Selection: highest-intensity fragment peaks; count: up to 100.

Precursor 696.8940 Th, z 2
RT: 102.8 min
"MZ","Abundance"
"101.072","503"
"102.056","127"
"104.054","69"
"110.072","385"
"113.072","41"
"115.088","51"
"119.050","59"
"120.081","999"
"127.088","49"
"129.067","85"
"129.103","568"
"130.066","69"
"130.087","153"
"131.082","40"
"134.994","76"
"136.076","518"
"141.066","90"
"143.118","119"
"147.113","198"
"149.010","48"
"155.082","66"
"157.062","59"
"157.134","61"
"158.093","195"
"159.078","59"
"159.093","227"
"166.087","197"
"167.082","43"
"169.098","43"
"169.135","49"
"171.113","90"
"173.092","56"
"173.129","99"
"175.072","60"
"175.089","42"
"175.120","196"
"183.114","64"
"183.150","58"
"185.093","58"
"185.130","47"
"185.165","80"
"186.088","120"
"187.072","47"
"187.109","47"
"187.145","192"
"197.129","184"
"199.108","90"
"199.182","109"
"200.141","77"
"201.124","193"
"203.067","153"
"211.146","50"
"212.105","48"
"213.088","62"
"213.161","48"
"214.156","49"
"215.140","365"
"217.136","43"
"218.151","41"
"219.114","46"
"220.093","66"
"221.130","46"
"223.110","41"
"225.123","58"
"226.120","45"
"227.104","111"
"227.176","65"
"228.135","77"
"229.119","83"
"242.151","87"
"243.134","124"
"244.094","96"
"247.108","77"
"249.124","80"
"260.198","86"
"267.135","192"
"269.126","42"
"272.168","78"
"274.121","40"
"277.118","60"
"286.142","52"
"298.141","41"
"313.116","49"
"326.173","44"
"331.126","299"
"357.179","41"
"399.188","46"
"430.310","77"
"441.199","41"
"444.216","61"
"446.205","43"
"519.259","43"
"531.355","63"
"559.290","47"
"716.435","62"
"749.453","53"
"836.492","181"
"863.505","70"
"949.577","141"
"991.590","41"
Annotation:
ion	m/z
imm. Q	101.072
imm. F	120.081
y1-H2O	129.103
y1-NH3	130.087
y1	147.113
a2	175.072
b2	203.067
y2	260.198
b3-H2O	313.116
b3	331.126
internal DQL	357.179
b4	444.216
y5	531.355
y7	749.453
y8	836.492
y9	949.577
ID: SDQLLSAFTGLLK - 0.99
Modified residues: none
Formula: C63H105N15O20
Error: +5.3 ppm
Explained intensity: 32%
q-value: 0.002

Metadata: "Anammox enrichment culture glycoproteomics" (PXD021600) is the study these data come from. Species in the dataset: Candidatus Kuenenia stuttgartensis and Candidatus Brocadia sapporoensis. Experimental condition: material: enrichment culture biomass. The enzyme used for digestion was trypsin. The instrument was Q Exactive, and the fragmentation method was HCD.